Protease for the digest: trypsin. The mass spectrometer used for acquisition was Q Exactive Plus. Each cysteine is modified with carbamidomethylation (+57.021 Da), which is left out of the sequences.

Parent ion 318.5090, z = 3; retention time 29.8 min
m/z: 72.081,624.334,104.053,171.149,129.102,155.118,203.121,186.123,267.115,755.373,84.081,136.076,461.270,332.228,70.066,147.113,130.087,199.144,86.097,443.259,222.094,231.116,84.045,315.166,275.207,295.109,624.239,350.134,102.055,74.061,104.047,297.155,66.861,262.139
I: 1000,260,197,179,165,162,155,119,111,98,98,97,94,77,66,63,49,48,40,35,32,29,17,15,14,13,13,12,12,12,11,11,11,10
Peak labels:
mz,ion
72.081,V immonium
74.061,y1(2+)
84.045,E-H2O immonium
84.081,K-NH3 immonium
102.055,E immonium
104.053,M immonium
129.102,y1-H2O
130.087,y1-NH3
136.076,Y immonium
147.113,y1
171.149,a2
186.123,internal GK
199.144,b2
203.121,internal VM-CO
231.116,internal VM
267.115,internal MY-CO
275.207,y2
295.109,internal MY
297.155,internal EGK-H2O
315.166,internal EGK
332.228,y3
350.134,internal YEG
443.259,y4-H2O
461.270,y4
624.334,y5
755.373,y6
Suggested sequence: VVMYEGKK, firm
Modified residues: none; Chemical formula: C43H72N10O12S; Error: -0.0 ppm; Intensity explained: 90%; Bond coverage: 6 of 7; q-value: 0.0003; Observed mass: 952.505 Da